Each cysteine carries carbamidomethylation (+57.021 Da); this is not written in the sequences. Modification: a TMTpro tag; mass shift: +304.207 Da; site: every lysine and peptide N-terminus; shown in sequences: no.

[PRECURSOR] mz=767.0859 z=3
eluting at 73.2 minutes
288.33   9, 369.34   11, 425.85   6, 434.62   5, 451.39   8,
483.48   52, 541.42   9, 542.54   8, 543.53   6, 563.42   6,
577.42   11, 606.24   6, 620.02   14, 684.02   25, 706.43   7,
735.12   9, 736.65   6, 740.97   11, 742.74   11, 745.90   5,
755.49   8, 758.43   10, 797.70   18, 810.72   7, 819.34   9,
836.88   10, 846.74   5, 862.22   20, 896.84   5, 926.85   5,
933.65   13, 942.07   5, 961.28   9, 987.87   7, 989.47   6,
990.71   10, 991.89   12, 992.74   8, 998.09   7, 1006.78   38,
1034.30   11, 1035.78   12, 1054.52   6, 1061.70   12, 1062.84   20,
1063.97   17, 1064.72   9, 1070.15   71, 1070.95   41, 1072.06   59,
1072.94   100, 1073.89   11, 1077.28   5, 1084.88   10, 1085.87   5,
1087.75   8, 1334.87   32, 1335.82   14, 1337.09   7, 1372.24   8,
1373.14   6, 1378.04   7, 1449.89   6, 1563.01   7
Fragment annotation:
- 483.48: b3++
- 1006.78: b11++
- 1334.87: y10
- 684.02: b6++
- 862.22: b9++
- 797.70: b8++
- 1335.82: y10 M+1
- 620.02: b5++
- 933.65: y7
- 1061.70: y8
- 369.34: b1++
- 740.97: b7++
- 577.42: y4
- 288.33: y2
- 819.34: y6
- 1563.01: y12
- 706.43: y5
- 563.42: b4++
- 1449.89: y11
- 942.07: b10++
Peptide call: KLDCIQNLECEIR - 0.99
Modified residues: only the fixed ones; Calculated monoisotopic mass: 2298.2321 Da; Matched intensity: 35%; Bond coverage: 11 of 12; Organism: Homo sapiens; Measured neutral mass: 2298.236 Da; Residues the ladder does not order: I12-R13

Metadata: The sample was obtained from Homo sapiens. Recorded for this sample: strain: Ramos; material: cells. For digestion, trypsin was used. These are CID spectra. Fragments were measured at unit resolution, so match them within 0.5 m/z.